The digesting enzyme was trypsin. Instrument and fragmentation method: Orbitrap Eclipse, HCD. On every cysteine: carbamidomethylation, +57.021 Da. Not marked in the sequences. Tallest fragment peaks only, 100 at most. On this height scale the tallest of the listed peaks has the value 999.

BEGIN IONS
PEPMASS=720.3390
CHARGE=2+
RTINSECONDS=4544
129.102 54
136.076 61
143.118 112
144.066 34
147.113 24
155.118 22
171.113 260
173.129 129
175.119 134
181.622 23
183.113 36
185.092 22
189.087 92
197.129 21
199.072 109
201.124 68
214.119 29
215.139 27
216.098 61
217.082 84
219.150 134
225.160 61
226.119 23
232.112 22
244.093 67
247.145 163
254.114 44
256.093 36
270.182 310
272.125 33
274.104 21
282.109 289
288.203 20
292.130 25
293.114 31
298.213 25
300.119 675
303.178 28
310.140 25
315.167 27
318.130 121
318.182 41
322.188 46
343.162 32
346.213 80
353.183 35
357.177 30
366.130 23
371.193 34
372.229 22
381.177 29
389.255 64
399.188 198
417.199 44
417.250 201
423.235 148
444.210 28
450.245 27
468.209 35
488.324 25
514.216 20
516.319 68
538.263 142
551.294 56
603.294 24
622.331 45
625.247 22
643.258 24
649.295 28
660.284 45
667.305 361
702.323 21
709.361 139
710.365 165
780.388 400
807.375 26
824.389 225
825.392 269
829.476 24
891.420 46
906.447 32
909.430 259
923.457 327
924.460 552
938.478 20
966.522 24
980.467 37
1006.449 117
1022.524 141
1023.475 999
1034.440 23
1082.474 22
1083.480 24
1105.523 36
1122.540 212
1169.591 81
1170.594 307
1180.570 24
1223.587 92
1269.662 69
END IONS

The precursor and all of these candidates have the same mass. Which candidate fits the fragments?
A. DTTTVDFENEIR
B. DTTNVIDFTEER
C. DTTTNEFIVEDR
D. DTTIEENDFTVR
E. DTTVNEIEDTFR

E
Matched b and y ions: 7 for A, 6 for B, 5 for C, 5 for D and 14 for E.

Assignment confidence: 99%
What each peak is: TV-28 internal 173.129 | y1 175.119 | TV-18 internal 183.113 | a2 189.087 | b2-18 199.072 | TV internal 201.124 | VN internal 214.119 | NE-28 internal 216.098 | b2 217.082 | NE internal 244.093 | b3-18 300.119 | TVN internal 315.167 | b3 318.130 | y2 322.188 | VNE internal 343.162 | NEI internal 357.177 | b4-18 399.188 | b4 417.199 | y3 423.235 | TVNE internal 444.210 | b5-17 514.216 | y4 538.263 | y10-18(2+) 603.294 | b6-17 643.258 | y5-18 649.295 | b6 660.284 | y5 667.305 | y6 780.388 | y7-18 891.420 | y7 909.430 | y8-17 1006.449 | y8 1023.475 | y9-17 1105.523 | y9 1122.540 | y10 1223.587
Another precursor seems to contribute: AVVFVVDSATFQR (2+, m/z 719.89): b2 171.113 | b3 270.182 | y2 303.178 | b4 417.250 | y3 450.245 | b5 516.319 | y4 551.294 | y5 622.331 | y6 709.361 | y7 824.389 | y8 923.457 | y9 1022.524 | y10 1169.591